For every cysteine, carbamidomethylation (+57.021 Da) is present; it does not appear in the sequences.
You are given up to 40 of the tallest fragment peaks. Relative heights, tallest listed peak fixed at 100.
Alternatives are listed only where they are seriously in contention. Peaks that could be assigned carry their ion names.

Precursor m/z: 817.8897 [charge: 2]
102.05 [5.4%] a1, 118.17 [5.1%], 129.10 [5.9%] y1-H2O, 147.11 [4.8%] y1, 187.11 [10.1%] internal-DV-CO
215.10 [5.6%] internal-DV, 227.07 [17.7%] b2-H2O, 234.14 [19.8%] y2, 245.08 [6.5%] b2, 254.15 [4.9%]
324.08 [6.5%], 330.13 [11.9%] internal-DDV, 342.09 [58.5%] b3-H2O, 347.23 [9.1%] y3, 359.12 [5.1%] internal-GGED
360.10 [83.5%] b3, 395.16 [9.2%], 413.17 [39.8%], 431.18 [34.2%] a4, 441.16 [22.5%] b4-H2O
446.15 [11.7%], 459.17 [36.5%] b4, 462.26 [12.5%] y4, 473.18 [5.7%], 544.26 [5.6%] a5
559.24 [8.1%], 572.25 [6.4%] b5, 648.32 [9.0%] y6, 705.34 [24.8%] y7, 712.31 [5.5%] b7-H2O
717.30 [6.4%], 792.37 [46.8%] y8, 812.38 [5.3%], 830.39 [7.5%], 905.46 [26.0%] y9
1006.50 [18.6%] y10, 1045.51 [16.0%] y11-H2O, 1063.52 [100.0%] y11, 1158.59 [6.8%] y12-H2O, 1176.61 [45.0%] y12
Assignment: EDDVIGTLSGGEDISK [near certain]
Monoisotopic mass: 1633.7683 Da
Error: -2.1 ppm
Intensity explained: 86%
Bond coverage: 13 of 15
From protein: 20 kDa chaperonin, chloroplastic (D9Q98_007486, A0A9D4TLB1)
Location: 114-129
Stretches of unproven order: E1-D2, G11-E12

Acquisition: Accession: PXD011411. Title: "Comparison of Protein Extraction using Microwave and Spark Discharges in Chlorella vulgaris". The sample was obtained from Chlorella vulgaris. Experimental condition: material: whole cells; treatment: spark discharge; extract: pellet; time: directly processed. Protease for the digest: trypsin. These are HCD spectra acquired on Q Exactive.